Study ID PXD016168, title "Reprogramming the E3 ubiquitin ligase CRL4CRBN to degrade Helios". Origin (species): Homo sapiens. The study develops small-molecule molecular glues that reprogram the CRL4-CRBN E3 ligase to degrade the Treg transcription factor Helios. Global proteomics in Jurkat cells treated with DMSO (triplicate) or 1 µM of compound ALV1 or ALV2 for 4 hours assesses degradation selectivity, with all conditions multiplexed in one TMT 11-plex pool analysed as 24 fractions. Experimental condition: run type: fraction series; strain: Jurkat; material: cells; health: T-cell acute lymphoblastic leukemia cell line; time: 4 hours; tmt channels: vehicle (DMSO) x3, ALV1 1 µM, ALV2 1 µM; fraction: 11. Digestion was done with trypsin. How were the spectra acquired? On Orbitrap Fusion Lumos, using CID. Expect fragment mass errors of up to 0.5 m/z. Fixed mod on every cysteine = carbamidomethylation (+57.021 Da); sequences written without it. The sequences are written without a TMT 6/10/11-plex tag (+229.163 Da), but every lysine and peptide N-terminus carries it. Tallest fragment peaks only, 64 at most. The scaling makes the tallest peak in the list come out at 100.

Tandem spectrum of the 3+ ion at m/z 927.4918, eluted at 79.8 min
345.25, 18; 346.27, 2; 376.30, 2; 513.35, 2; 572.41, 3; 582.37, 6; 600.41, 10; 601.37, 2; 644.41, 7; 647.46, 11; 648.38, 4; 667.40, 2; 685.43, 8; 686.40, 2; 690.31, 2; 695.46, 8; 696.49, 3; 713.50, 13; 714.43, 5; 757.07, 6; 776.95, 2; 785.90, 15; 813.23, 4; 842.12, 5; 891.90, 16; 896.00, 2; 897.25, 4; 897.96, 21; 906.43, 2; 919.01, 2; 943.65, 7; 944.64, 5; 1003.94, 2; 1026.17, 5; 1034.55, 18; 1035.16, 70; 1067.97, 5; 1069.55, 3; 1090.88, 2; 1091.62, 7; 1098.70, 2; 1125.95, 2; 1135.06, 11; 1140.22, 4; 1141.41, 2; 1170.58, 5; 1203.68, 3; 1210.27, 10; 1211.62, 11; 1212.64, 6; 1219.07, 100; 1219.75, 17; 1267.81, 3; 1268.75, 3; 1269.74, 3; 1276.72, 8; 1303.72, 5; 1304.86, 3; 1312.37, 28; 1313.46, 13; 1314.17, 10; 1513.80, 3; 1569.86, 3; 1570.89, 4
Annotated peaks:
- y1, 376.30
- y4, 647.46
- y7, 943.65
- y13, 1569.86
- y13^2+, 785.90
- y17^2+, 1034.55
- y19^2+, 1135.06
- y21^2+, 1219.07
- b1, 345.25
- b3, 513.35
- b4, 600.41
- b5, 713.50
- b8, 1098.70
- b9, 1211.62
- b10, 1268.75
- b4-H2O, 582.37
- b5-H2O, 695.46
- a4, 572.41
- a5, 685.43
- b4 iso1, 601.37
- y4 iso1, 648.38
- b5-H2O iso1, 696.49
- b5 iso1, 714.43
- y7 iso1, 944.64
- b9 iso1, 1212.64
- b10 iso1, 1269.74
- y13 iso1, 1570.89
Assignment: DPASLPQCLGPGCVRPAQPSSK (99%)
Modifications: only the fixed ones
Error: +0.7 ppm
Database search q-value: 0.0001
Source protein: CXXC-type zinc finger protein 1 (CXXC1, Q9P0U4)
Position in protein: 368-389
Taxon: Homo sapiens
Order not shown by the fragments: P2-A3, P6-C8, P11-R15, P16-Q18, P19-S21